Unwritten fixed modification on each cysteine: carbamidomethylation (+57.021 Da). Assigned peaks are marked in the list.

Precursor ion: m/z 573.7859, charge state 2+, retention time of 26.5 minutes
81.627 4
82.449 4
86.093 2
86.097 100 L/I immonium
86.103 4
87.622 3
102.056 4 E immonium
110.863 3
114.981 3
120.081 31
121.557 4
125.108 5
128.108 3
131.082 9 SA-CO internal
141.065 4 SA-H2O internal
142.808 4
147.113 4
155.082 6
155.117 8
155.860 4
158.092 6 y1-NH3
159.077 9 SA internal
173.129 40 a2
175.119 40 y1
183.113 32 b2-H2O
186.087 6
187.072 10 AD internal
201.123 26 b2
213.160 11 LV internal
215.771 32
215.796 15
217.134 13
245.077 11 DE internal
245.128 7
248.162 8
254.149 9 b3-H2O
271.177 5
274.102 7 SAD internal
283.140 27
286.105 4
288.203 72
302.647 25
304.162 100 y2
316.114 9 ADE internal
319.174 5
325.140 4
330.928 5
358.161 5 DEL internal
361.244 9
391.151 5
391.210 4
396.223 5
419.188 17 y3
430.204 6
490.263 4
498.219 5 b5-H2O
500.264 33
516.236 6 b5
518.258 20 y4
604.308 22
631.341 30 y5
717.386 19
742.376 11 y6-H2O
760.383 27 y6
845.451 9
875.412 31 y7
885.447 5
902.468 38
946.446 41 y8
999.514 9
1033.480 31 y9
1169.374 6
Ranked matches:
1. LSADELVDER - very high, 99%
Molecular formula: C47H79N13O20
Calculated mass: 1145.5564 Da
Error: +0.7 ppm
Cleavages seen: 9 of 9
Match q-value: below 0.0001
Source protein: Malate dehydrogenase, cytoplasmic (EmuJ_000417100, A0A068Y451)
Organism: Echinococcus multilocularis
Observed mass: 1145.557 Da
Apparently also in the isolation window: FPGQLNSDLR (2+, m/z 573.80): 245.128 (b2), 288.203 (y2), 490.263 (y4), 604.308 (y5), 717.386 (y6), 845.451 (y7), 902.468 (y8)

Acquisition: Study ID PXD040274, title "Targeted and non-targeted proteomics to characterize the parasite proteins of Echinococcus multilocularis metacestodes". The material is from Echinococcus multilocularis. Conditions of this sample: material: metacestode vesicle tissue; method: nanoLC C18, Q Exactive, data-dependent label-free. Proteolysis: trypsin. Fragmentation type: HCD.